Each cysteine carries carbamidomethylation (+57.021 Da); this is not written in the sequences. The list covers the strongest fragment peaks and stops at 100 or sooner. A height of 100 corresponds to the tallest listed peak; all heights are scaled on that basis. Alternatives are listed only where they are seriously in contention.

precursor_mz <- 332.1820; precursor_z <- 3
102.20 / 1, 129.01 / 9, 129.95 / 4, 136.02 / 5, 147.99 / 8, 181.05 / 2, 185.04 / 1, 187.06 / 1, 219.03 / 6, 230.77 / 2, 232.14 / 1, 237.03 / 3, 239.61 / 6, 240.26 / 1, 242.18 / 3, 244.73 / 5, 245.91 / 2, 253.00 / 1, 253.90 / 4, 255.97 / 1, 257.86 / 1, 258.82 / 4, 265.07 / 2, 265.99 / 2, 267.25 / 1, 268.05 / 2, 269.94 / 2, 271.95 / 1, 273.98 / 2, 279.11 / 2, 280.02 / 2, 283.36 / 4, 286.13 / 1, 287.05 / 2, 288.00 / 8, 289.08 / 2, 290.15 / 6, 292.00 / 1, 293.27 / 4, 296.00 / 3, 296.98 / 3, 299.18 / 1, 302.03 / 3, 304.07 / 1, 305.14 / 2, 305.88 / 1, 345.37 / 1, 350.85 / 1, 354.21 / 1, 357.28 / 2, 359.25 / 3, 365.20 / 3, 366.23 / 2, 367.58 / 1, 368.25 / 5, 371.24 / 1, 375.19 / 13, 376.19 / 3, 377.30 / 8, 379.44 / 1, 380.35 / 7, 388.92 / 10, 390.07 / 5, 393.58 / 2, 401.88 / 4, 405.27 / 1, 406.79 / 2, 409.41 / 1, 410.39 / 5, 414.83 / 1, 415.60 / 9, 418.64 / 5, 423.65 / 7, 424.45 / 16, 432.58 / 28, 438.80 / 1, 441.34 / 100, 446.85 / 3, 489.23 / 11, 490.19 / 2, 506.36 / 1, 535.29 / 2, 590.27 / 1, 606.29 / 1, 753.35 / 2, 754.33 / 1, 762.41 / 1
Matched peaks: Y immonium = 136.02; y1+ = 147.99; y2+ = 219.03; b2+ = 242.18; y3+ = 375.19; y3+ isotope = 376.19; y6++ or a3+ = 377.30; b6++ = 388.92; b7-H2O++ or b7-NH3++ = 415.60; b7++ = 424.45; y7-H2O++ or y7-NH3++ = 432.58; y7++ = 441.34; y4+ = 489.23; y4+ isotope = 490.19; y6+ = 753.35; y6+ isotope = 754.33
Candidates:
1. LKYTNRAE [0.99]
Formula: C43H71N13O14; Bond coverage: 6 of 7; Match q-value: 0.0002; Protein match: Tryptophan synthase (trp2, O13831); Neutral mass: 993.524 Da

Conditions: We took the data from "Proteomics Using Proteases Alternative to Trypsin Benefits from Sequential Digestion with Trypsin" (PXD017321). Origin (species): Schizosaccharomyces pombe OY26. Conditions of this sample: strain: oy26; material: whole cell lysate; extract: in-gel digest with GluC. The proteins were cleaved with Glu-C. Acquired on LTQ Orbitrap Elite with CID. Expect fragment mass errors of up to 0.5 m/z.